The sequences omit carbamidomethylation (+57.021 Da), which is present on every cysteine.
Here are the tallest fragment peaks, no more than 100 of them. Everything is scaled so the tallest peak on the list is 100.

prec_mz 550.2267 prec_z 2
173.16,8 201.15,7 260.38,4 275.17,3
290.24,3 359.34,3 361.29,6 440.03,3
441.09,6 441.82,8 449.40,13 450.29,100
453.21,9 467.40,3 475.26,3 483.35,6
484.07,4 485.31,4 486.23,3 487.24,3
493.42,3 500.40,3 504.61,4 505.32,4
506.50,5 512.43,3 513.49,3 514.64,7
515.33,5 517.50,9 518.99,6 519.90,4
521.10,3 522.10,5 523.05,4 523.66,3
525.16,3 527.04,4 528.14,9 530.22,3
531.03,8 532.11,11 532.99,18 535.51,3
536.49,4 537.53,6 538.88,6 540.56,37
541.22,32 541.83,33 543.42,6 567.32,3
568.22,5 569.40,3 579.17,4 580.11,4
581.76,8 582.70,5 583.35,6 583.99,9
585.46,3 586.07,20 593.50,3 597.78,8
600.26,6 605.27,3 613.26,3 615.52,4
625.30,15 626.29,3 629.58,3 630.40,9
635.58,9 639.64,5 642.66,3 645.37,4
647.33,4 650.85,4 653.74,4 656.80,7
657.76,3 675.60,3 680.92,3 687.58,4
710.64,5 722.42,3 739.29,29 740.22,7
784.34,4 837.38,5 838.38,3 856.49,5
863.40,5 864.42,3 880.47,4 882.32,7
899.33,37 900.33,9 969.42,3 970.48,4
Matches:
1. SLCNGDYDR: confident
Molecular formula: C43H66N14O18S | Bond coverage: 6 of 8 | Neutral mass: 1098.439 Da | Residues whose order the peaks leave open: S1-L2, D8-R9
Annotated peaks:
290.24,y2+
453.21,y3+
568.22,y4+
625.30,y5+
739.29,y6+
899.33,y7+
450.29,y7++
201.15,b2+
475.26,b4+
532.11,b5+
647.33,b6+
882.32,y7-NH3+
173.16,a2+
541.22,precursor-H2O++
626.29,y5+ isotope
740.22,y6+ isotope
900.33,y7+ isotope

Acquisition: The sample material stems from Magallana gigas. Sample details: material: gill mitochondria; extract: phosphoprotein-enriched mitochondrial proteins. The proteins were cleaved with trypsin. Fragment m/z values are accurate only to about 0.5.